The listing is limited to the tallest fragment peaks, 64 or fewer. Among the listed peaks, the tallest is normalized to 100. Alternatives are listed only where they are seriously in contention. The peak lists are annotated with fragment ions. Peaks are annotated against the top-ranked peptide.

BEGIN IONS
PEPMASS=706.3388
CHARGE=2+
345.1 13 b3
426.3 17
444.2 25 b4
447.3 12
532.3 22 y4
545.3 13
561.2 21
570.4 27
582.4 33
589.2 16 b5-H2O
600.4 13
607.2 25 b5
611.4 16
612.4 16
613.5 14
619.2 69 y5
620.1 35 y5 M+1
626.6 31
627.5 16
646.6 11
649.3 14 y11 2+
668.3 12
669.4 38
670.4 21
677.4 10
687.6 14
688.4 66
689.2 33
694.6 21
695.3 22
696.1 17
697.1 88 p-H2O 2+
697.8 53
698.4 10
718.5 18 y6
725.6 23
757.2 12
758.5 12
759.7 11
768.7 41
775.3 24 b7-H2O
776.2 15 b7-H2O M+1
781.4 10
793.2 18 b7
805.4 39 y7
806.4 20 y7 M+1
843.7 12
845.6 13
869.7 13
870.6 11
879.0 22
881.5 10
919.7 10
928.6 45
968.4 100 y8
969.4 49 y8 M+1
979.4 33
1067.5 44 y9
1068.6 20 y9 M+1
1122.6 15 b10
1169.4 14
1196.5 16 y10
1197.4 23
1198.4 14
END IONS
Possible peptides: {"NTEVYSVSEIDR": "99%"}
Mods: none
Intensity explained: 43%
Cleavages seen: 9 of 11
Order not shown by the fragments: E9-I10, D11-R12

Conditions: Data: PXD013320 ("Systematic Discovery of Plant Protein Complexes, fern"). Source organism: Ceratopteris richardii. Conditions of this sample: run type: fraction series; material: frond extract; extract: native extract, size exclusion chromatography. The peptides result from digestion with trypsin. Run on Orbitrap Fusion. Fragment masses are of low resolution, good to about 0.5 m/z.